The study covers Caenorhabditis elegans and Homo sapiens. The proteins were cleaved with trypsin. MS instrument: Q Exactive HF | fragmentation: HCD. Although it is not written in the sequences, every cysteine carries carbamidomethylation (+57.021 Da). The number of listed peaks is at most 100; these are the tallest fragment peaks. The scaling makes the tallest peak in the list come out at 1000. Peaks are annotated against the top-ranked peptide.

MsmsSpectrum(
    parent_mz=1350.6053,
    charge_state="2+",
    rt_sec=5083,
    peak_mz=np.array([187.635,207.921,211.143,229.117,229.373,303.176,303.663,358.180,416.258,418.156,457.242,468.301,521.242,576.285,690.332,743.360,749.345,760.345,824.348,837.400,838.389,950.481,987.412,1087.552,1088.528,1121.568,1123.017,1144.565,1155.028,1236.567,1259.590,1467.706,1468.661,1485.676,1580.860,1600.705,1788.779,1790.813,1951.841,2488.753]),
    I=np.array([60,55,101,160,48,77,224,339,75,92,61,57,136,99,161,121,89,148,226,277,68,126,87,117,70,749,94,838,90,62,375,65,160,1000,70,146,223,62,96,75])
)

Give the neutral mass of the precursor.
Subtract 1.00728 from the m/z and multiply the result by 2: 2699.196 Da.

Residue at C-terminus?
R = arginine.

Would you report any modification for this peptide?
Yes. To be listed: oxidation on M6 and deamidation on N13.

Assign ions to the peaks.
303.176: y2, 416.258: y3, 576.285: y4, 690.332: y5, 837.400: y6, 950.481: y7, 1087.552: y8, 1144.565: y9, 1259.590: y10, 1485.676: y12, 743.360: y12^2, 1600.705: y13, 1788.779: y15, 1951.841: y16, 1155.028: y19^2, 1236.567: y20^2, 229.117: b2, 749.345: b6, 1468.661: y12-17, 1123.017: y19-64^2, 211.143: int. PI, 358.180: int. PIM[Oxidation], 521.242: int. YPIM[Oxidation]

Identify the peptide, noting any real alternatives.
VEYPIM[Oxidation]YSTDPEN[Deamidated]GHIFNCIQR (98%)

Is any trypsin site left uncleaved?
There are none.

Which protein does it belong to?
Glutathione S-transferase 3, mitochondrial (MGST3, O14880, Homo sapiens), residues 38 to 59.

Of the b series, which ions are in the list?
b2 and b6.

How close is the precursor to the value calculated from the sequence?
Calculation gives m/z 1350.6071, hence an error of -1.3 ppm.